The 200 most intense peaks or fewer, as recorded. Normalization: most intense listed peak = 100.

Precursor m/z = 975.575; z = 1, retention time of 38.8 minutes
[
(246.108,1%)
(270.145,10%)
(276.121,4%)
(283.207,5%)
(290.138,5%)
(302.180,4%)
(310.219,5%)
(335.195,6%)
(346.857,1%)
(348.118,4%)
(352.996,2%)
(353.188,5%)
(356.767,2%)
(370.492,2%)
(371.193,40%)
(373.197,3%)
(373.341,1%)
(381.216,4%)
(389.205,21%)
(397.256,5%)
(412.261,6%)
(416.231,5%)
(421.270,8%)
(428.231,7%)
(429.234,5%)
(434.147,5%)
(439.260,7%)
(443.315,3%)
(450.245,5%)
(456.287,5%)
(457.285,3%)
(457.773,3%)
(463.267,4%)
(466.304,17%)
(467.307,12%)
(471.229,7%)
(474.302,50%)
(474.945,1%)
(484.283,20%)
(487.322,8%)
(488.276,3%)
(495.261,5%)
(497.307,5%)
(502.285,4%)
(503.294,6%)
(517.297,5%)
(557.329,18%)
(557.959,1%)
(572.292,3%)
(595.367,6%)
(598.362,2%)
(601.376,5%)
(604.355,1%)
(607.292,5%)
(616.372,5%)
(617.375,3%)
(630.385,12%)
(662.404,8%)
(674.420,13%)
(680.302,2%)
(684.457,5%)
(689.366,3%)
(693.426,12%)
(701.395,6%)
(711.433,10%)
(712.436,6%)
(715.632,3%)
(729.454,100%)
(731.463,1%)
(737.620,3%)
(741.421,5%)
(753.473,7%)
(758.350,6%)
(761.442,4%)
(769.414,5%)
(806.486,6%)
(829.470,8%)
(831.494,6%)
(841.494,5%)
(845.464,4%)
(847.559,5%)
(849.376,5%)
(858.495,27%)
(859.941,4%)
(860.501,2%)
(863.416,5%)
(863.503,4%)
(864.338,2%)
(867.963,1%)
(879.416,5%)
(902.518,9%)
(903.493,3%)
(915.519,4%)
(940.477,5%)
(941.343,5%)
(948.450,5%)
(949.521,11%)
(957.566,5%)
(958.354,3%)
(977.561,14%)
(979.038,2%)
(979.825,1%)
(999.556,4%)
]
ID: TLSSIKVEV
ID confidence: 99%
Monoisotopic mass: 974.5648 Da
Intensity explained: 42%
Bonds covered: 7 of 8
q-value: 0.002
Organism: Homo sapiens
Identified fragments:
b4-H2O	371.19
b4	389.21
y4-H2O	456.29
y4-H2O iso1	457.29
y4	474.30
b5-H2O	484.28
b5	502.29
b6	630.39
y6	674.42
b7-H2O	711.43
b7-H2O iso1	712.44
b7	729.45
y7	761.44
b8	858.50
precursor-H2O	957.57

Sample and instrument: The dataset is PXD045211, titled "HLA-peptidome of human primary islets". Taxon: Homo sapiens. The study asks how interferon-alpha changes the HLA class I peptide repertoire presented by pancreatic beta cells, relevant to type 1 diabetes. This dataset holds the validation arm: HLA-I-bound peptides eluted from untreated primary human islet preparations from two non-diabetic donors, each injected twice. Sample conditions: material: pancreatic islets; clinical group: non-diabetic donor; treatment: none (untreated); extract: HLA class I-bound peptides (W6/32 immunoprecipitation). The spectra come from peptides that were not subjected to protease digestion. Instrument: timsTOF SCP.